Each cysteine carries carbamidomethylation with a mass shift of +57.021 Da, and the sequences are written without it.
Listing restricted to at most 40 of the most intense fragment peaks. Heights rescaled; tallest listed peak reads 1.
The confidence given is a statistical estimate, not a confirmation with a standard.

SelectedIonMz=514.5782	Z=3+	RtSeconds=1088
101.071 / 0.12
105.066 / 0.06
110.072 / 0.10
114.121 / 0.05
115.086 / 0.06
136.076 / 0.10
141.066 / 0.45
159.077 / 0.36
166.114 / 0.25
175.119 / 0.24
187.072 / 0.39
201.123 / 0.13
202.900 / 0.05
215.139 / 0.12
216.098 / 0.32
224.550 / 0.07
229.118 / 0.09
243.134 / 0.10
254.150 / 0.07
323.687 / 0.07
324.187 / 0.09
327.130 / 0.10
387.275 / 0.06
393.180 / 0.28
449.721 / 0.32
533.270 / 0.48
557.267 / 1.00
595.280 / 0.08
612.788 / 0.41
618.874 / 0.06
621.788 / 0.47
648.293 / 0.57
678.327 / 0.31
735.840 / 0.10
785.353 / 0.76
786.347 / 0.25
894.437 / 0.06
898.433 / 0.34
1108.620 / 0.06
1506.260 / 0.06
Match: ADLESQLHDTQER [99%]
Modifications: none | Elemental formula: C62H100N20O26 | Matched intensity: 78% | Bond coverage: 9 of 12 | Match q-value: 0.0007 | Neutral mass: 1540.713 Da | Stretches of unproven order: S5-Q6, T10-E12
Explained peaks: y1 175.119, y4 533.270, y5 648.293, y6 785.353, y6^2 393.180, y7 898.433, y7^2 449.721, y9^2 557.267, y10^2 621.788, y11^2 678.327, y12^2 735.840, b2 187.072, b8 894.437, y10-H2O^2 612.788, a2 159.077, internal-DL-CO 201.123, internal-LE-CO 215.139, internal-SQ 216.098, internal-DL 229.118, internal-LE 243.134, imm. Q 101.071, imm. H 110.072

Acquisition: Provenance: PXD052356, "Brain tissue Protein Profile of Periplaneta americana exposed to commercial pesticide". The analysed material came from Periplaneta americana. Enzyme used for proteolysis: trypsin. MS/MS on Q Exactive, fragmentation by HCD.